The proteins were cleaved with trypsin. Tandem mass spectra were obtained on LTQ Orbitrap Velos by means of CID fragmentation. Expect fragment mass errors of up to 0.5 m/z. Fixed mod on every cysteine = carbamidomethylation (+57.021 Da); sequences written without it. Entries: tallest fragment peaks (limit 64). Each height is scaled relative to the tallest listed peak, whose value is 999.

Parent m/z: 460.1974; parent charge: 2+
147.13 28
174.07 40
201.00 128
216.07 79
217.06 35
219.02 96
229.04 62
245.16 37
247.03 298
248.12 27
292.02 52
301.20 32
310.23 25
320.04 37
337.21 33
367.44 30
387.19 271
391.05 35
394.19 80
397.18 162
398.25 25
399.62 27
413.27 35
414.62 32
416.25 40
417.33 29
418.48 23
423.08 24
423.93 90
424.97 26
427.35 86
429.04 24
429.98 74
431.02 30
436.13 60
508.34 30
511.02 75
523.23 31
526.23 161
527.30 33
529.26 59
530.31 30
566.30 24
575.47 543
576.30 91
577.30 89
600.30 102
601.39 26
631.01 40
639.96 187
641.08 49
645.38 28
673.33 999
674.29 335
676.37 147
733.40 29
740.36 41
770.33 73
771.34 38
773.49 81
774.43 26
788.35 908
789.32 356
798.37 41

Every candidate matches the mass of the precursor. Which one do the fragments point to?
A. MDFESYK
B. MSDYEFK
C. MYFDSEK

Candidate A: MDFESYK.

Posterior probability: 99%
Marked peaks: 147.13 [y1], 219.02 [a2], 229.04 [b2-H2O], 247.03 [b2], 310.23 [y2], 394.19 [b3], 397.18 [y3], 398.25 [y3 M+1], 508.34 [y4-H2O], 523.23 [b4], 526.23 [y4], 527.30 [y4 M+1], 673.33 [y5], 674.29 [y5 M+1], 770.33 [y6-H2O], 788.35 [y6], 789.32 [y6 M+1]